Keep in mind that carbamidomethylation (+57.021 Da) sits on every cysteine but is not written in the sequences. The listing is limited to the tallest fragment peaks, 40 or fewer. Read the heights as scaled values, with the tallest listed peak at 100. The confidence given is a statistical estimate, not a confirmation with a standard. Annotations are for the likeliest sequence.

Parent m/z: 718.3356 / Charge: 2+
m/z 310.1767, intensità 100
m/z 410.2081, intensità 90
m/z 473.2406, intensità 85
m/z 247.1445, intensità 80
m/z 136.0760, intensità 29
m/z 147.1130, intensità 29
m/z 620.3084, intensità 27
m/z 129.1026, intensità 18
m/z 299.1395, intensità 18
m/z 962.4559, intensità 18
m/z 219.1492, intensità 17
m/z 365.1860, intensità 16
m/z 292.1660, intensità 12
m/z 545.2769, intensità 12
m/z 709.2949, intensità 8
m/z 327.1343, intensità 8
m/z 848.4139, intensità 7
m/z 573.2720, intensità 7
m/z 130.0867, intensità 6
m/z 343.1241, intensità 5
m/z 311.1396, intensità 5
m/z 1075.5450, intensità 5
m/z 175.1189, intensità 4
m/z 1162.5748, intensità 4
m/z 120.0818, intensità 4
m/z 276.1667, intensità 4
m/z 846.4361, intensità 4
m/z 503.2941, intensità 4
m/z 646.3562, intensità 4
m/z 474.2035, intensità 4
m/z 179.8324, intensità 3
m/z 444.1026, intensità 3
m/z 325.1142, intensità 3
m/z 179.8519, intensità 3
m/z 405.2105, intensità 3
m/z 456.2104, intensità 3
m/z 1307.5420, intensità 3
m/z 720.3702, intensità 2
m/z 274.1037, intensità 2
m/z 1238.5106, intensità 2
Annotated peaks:
| m/z | ion |
|---|---|
| 175.1189 | y1 |
| 503.2941 | y5 |
| 848.4139 | y8 |
| 962.4559 | y9 |
| 1075.5450 | y10 |
| 1162.5748 | y11 |
| 274.1037 | b3 |
| 573.2720 | y11-NH3^2 |
| 343.1241 | b4-H2O |
| 456.2104 | b5-H2O |
Proposed sequence: DGTSLNESEATGVR
How sure: 90%
Modifications: none
Mass error: -1.4 ppm
Intensity explained: 9%
Backbone bonds with an ion: 6 of 13
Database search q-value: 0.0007
From protein: StAR-related lipid transfer protein 13 (STARD13, A0A8V0XVV2)
Location: 850-863
Neutral mass: 1434.657 Da
Residues the ladder does not order: D1-T3, E7-E9, A10-V13

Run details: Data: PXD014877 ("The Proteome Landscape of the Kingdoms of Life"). Recorded for this sample: organism: Gallus gallus; fraction: high-pH fraction 7. Digest: trypsin. Run on Q Exactive, fragmented with HCD.